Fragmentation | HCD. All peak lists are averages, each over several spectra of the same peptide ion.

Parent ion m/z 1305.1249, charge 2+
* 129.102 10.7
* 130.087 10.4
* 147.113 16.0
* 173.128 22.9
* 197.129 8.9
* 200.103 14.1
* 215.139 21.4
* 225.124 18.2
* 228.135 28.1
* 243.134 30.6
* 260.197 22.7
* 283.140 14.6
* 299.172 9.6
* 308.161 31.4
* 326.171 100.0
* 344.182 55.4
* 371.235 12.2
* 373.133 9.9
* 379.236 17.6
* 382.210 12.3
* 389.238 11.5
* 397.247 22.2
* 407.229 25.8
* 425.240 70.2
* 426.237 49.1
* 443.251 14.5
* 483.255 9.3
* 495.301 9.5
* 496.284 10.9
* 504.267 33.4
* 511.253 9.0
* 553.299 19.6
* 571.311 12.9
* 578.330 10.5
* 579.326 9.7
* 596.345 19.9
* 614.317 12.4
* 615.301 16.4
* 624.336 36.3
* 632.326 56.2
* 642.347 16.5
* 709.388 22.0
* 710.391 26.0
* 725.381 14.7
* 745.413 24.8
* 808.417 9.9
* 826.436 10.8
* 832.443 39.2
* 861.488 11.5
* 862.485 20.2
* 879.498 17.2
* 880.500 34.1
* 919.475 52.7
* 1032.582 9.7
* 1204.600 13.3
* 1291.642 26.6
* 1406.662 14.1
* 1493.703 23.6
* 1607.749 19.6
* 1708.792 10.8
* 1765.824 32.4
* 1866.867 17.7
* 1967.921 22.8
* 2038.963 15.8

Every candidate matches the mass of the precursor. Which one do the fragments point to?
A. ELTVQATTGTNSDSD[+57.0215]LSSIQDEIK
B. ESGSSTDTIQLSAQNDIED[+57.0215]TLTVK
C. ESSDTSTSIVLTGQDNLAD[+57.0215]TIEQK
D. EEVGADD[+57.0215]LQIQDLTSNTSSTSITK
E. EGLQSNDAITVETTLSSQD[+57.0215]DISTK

The answer is A, ELTVQATTGTNSDSD[+57.0215]LSSIQDEIK. Matched b and y ion counts: 23 for A, 3 for B, 2 for C, 1 for D and 1 for E.

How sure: 99%
Labelled peaks: b3-H2O at 326.171, b4-H2O at 425.240, y5 at 632.326, b3 at 344.182, y8 at 919.475, y7 at 832.443, b6-H2O at 624.336, y4 at 504.267, y16 at 1765.824, b2 at 243.134, internal VQ at 228.135, y11 at 1291.642, y6 at 745.413, y13 at 1493.703, y18 at 1967.921, y2 at 260.197, a2 at 215.139, b5-H2O at 553.299, y14 at 1607.749, b2-H2O at 225.124, y17 at 1866.867, b6 at 642.347, y5-NH3 at 615.301, y1 at 147.113, y19 at 2038.963, b7-H2O at 725.381, b4 at 443.251, internal QA at 200.103, y12 at 1406.662, y10 at 1204.600, b5 at 571.311, y5-H2O at 614.317, y3-H2O at 371.235, y3 at 389.238, y15 at 1708.792, b8-H2O at 826.436, y1-H2O at 129.102, y1-NH3 at 130.087, internal QDE at 373.133, internal VQA at 299.172